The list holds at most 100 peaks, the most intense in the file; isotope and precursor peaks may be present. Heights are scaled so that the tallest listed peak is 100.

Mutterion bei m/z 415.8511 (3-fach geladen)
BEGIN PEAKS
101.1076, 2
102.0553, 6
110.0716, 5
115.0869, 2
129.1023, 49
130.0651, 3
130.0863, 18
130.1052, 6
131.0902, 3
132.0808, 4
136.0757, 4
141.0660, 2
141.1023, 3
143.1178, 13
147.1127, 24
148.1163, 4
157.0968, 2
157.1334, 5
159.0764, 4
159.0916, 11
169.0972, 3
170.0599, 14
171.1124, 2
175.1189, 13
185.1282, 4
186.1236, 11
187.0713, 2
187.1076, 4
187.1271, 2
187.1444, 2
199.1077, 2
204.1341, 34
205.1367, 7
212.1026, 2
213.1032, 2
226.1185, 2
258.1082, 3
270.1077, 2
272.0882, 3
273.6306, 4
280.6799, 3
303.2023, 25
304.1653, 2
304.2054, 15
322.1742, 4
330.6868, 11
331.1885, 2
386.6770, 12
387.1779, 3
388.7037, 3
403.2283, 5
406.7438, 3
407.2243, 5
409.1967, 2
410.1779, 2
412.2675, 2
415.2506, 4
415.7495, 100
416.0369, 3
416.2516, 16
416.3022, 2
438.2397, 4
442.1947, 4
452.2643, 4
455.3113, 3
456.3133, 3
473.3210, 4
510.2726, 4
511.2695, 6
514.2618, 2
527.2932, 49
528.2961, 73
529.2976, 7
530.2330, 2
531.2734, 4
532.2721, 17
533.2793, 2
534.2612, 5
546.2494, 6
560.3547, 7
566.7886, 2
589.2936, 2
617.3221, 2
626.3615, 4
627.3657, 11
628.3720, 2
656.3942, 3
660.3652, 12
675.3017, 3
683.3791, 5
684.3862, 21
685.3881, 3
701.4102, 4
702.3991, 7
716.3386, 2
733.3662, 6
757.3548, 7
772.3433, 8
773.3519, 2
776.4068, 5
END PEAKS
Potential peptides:
1. WASEPEHD[Dehydrated]HR, probability 40%
2. none of these, probability 60%
Measured neutral mass: 1244.531 Da
Peak labels:
ion	m/z
immonium E	102.0553
immonium H	110.0716
immonium W	159.0916
y1	175.1189
y4++	273.6306
y6++	386.6770
y6++ M+1	387.1779
y3	409.1967
parent-NH3+++	410.1779
y7-H2O++	442.1947
y9++	530.2330
y4	546.2494
y5	675.3017
y6	772.3433
y6 M+1	773.3519

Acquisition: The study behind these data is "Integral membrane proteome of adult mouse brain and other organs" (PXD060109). Species: Mus musculus. Sample conditions: genotype: wild type; material: heart; extract: integral membrane fraction (carbonate-extracted); time: adult. Protease used: trypsin.